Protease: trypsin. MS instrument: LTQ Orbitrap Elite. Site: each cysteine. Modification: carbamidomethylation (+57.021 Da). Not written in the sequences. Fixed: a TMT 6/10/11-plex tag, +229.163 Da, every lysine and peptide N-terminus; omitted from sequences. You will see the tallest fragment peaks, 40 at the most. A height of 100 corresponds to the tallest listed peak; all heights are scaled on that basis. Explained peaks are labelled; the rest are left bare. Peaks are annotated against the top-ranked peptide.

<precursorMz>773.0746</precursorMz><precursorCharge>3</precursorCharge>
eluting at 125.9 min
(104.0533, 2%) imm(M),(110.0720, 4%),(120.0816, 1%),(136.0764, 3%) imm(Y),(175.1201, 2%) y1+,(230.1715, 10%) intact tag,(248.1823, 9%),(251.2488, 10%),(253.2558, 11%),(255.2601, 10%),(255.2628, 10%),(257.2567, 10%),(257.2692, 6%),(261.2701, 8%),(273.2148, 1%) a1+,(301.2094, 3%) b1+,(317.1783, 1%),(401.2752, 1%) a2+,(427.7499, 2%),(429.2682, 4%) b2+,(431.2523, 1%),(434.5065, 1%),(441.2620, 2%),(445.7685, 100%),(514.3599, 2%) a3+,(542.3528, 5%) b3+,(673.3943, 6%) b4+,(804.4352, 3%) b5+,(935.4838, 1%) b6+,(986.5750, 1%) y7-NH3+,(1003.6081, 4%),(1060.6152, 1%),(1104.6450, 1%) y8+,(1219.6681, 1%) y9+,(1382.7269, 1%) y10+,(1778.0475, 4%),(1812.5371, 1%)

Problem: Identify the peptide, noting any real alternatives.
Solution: {"AQIMMMYDTPGSKVMR": "99%"}